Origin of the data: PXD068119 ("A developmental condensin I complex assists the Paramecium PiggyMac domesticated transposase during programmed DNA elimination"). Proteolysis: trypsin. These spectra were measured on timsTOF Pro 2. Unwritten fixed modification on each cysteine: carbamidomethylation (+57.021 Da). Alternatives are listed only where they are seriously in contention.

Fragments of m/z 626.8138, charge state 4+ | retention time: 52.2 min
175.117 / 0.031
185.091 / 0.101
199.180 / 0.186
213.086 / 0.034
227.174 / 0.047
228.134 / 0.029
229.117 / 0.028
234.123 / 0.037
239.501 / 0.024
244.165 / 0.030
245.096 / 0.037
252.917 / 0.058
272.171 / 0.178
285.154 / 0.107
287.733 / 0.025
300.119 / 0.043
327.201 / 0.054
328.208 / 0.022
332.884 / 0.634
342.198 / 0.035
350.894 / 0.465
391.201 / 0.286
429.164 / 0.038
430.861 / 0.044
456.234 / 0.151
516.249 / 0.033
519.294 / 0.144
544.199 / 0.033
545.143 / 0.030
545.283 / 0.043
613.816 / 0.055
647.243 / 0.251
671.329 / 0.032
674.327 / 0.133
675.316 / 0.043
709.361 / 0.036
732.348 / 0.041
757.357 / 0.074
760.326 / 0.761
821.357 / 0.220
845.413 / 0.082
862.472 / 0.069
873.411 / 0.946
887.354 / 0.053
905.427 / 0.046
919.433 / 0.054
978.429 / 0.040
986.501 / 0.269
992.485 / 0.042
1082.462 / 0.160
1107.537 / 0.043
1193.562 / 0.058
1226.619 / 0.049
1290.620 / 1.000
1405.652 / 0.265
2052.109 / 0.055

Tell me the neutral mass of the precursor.
In daltons, 2503.226, from (m/z − 1.00728) × 4.

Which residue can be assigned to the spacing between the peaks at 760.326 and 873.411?
Measured gap 113.085 versus residue mass 113.084: a match to leucine or isoleucine (L/I).

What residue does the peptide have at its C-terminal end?
Lysine, written K.

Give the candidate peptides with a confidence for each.
KNDCELILIDPSDETEIKPM(+15.99)K - firm, 99%

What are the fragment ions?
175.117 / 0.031 [unassigned]
185.091 / 0.101 [internal PS]
199.180 / 0.186 [internal LI-CO]
213.086 / 0.034 [internal DP]
227.174 / 0.047 [internal LI]
228.134 / 0.029 [unassigned]
229.117 / 0.028 [internal ID]
234.123 / 0.037 [unassigned]
239.501 / 0.024 [unassigned]
244.165 / 0.030 [unassigned]
245.096 / 0.037 [internal PM(+15.99)]
252.917 / 0.058 [unassigned]
272.171 / 0.178 [unassigned]
285.154 / 0.107 [unassigned]
287.733 / 0.025 [unassigned]
300.119 / 0.043 [internal DPS]
327.201 / 0.054 [y3-CH4SO]
328.208 / 0.022 [unassigned]
332.884 / 0.634 [unassigned]
342.198 / 0.035 [unassigned]
350.894 / 0.465 [unassigned]
391.201 / 0.286 [y3]
429.164 / 0.038 [unassigned]
430.861 / 0.044 [unassigned]
456.234 / 0.151 [unassigned]
516.249 / 0.033 [internal CELI]
519.294 / 0.144 [y4]
544.199 / 0.033 [unassigned]
545.143 / 0.030 [unassigned]
545.283 / 0.043 [unassigned]
613.816 / 0.055 [unassigned]
647.243 / 0.251 [b5]
671.329 / 0.032 [unassigned]
674.327 / 0.133 [unassigned]
675.316 / 0.043 [unassigned]
709.361 / 0.036 [unassigned]
732.348 / 0.041 [unassigned]
757.357 / 0.074 [b13^2+]
760.326 / 0.761 [b6]
821.357 / 0.220 [unassigned]
845.413 / 0.082 [a7]
862.472 / 0.069 [y7]
873.411 / 0.946 [b7]
887.354 / 0.053 [unassigned]
905.427 / 0.046 [unassigned]
919.433 / 0.054 [unassigned]
978.429 / 0.040 [unassigned]
986.501 / 0.269 [b8]
992.485 / 0.042 [unassigned]
1082.462 / 0.160 [unassigned]
1107.537 / 0.043 [unassigned]
1193.562 / 0.058 [y10]
1226.619 / 0.049 [y11-CH4SO]
1290.620 / 1.000 [y11]
1405.652 / 0.265 [y12]
2052.109 / 0.055 [unassigned]

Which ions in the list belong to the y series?
y3, y4, y7, y10, y11 and y12.

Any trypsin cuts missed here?
1 left uncut: after K1.

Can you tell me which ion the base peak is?
The peak at m/z 1290.620 belongs to y11, i.e. the last 11 residues (PSDETEIKPMK), charge 1+.